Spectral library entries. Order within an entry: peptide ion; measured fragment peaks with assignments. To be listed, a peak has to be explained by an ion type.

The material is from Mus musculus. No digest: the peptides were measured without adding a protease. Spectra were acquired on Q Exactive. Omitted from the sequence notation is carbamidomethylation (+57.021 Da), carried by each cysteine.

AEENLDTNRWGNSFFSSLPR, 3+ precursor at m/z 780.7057
- 102.055, 83 "imm(E)"
- 120.081, 115 "imm(F)"
- 159.091, 21 "imm(W)"
- 173.092, 230 "a2"
- 175.119, 17 "y1"
- 201.087, 237 "b2"
- 226.081, 35 "int. EN-H2O"
- 244.092, 49 "int. EN"
- 255.144, 40 "y2-NH3"
- 272.172, 44 "y2"
- 385.260, 29 "y3"
- 444.172, 38 "b4"
- 472.286, 29 "y4"
- 559.319, 115 "y5"
- 706.383, 115 "y6"
- 784.387, 113 "y13²⁺"
- 853.449, 51 "y7"
- 883.434, 31 "y15-H2O²⁺"
- 940.472, 89 "y8"
- 948.960, 41 "y16²⁺"
- 997.476, 42 "y17-NH3²⁺"
- 1005.997, 199 "y17²⁺"
- 1668.826, 589 "y14"
- 1783.856, 999 "y15"
- 1896.912, 409 "y16"
Chance of being right: 0.99